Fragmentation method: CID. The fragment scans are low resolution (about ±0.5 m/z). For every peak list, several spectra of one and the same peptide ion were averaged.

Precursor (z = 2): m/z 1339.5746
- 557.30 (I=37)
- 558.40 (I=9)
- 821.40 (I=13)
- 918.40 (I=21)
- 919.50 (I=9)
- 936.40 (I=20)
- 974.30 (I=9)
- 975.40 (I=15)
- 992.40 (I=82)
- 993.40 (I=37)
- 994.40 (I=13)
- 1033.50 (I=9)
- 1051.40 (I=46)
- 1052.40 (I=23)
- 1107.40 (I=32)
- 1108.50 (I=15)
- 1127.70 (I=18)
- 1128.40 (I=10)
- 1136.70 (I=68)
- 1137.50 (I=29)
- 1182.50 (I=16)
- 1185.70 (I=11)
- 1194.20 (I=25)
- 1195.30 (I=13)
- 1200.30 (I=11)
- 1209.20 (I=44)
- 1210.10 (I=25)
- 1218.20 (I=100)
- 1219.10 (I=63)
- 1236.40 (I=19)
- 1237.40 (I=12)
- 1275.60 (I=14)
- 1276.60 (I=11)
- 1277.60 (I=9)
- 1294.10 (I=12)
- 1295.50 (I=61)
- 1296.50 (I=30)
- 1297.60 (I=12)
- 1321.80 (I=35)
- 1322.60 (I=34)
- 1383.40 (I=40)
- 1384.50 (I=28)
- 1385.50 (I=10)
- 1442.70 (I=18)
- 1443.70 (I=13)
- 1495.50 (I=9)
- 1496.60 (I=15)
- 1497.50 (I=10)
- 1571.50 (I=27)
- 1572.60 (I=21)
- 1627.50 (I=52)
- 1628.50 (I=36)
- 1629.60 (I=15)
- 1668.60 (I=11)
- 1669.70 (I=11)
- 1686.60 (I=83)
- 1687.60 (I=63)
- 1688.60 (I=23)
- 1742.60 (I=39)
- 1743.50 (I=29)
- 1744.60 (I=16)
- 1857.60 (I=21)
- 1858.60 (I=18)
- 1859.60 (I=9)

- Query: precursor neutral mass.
  The neutral mass is 2677.135 Da, from (m/z − 1.00728) × 2.

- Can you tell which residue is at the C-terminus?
  Lysine, i.e. K.

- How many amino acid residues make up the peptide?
  The peptide has 23 residues.

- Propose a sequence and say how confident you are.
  {"YKDSAQKDDMIFEDC(cam)GSMPSEPK": "99%"}

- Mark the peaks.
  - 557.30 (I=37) [y(5)]
- 558.40 (I=9) [y(5) 13C]
- 821.40 (I=13) [b(7)]
- 918.40 (I=21) [b(8)-H2O]
- 919.50 (I=9) [b(8)-H2O 13C]
- 936.40 (I=20) [b(8)]
- 974.30 (I=9) [y(9)-H2O]
- 975.40 (I=15) [?]
- 992.40 (I=82) [y(9)]
- 993.40 (I=37) [y(9) 13C]
- 994.40 (I=13) [?]
- 1033.50 (I=9) [b(9)-H2O]
- 1051.40 (I=46) [b(9)]
- 1052.40 (I=23) [b(9) 13C]
- 1107.40 (I=32) [y(10)]
- 1108.50 (I=15) [y(10) 13C]
- 1127.70 (I=18) [?]
- 1128.40 (I=10) [?]
- 1136.70 (I=68) [y(20)²⁺]
- 1137.50 (I=29) [?]
- 1182.50 (I=16) [b(10)]
- 1185.70 (I=11) [?]
- 1194.20 (I=25) [y(21)²⁺]
- 1195.30 (I=13) [?]
- 1200.30 (I=11) [?]
- 1209.20 (I=44) [?]
- 1210.10 (I=25) [?]
- 1218.20 (I=100) [b(21)²⁺]
- 1219.10 (I=63) [?]
- 1236.40 (I=19) [y(11)]
- 1237.40 (I=12) [y(11) 13C]
- 1275.60 (I=14) [?]
- 1276.60 (I=11) [?]
- 1277.60 (I=9) [?]
- 1294.10 (I=12) [?]
- 1295.50 (I=61) [b(11)]
- 1296.50 (I=30) [b(11) 13C]
- 1297.60 (I=12) [?]
- 1321.80 (I=35) [?]
- 1322.60 (I=34) [?]
- 1383.40 (I=40) [y(12)]
- 1384.50 (I=28) [y(12) 13C]
- 1385.50 (I=10) [?]
- 1442.70 (I=18) [b(12)]
- 1443.70 (I=13) [b(12) 13C]
- 1495.50 (I=9) [?]
- 1496.60 (I=15) [y(13)]
- 1497.50 (I=10) [y(13) 13C]
- 1571.50 (I=27) [b(13)]
- 1572.60 (I=21) [b(13) 13C]
- 1627.50 (I=52) [y(14)]
- 1628.50 (I=36) [y(14) 13C]
- 1629.60 (I=15) [?]
- 1668.60 (I=11) [b(14)-H2O]
- 1669.70 (I=11) [b(14)-H2O 13C]
- 1686.60 (I=83) [b(14)]
- 1687.60 (I=63) [b(14) 13C]
- 1688.60 (I=23) [?]
- 1742.60 (I=39) [y(15)]
- 1743.50 (I=29) [y(15) 13C]
- 1744.60 (I=16) [?]
- 1857.60 (I=21) [y(16)]
- 1858.60 (I=18) [y(16) 13C]
- 1859.60 (I=9) [?]